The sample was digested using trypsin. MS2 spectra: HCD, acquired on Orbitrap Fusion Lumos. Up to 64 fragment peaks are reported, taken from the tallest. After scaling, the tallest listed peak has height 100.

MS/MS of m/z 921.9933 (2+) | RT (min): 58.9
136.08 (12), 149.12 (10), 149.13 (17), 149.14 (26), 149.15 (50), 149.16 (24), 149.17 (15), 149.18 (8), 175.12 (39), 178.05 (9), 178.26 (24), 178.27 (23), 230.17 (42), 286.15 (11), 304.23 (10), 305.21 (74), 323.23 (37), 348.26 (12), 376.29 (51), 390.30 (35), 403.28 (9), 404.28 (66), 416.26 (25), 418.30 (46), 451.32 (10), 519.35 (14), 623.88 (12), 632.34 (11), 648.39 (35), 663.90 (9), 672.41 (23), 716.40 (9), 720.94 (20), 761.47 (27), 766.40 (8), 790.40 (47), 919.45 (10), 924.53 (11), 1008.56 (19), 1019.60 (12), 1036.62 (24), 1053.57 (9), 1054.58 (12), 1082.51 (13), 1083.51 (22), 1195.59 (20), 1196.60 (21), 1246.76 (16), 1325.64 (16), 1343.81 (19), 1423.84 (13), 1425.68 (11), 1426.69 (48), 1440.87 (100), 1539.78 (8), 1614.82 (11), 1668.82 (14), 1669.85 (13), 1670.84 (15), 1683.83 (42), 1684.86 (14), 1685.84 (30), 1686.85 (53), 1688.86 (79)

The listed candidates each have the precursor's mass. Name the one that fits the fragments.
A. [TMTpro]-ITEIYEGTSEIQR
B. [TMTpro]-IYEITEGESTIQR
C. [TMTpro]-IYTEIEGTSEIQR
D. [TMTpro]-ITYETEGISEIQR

Best fit: A

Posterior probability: 0.99
Ions assigned: 136.08: immonium Y; 175.12: y1; 286.15: y2-17; 305.21: cleaved tag; 390.30: a1; 416.26: y3; 418.30: b1; 519.35: b2; 632.34: y5; 648.39: b3; 761.47: b4; 790.40: y7; 919.45: y8; 924.53: b5; 1053.57: b6; 1082.51: y9; 1195.59: y10; 1196.60: y10 M+1; 1425.68: y12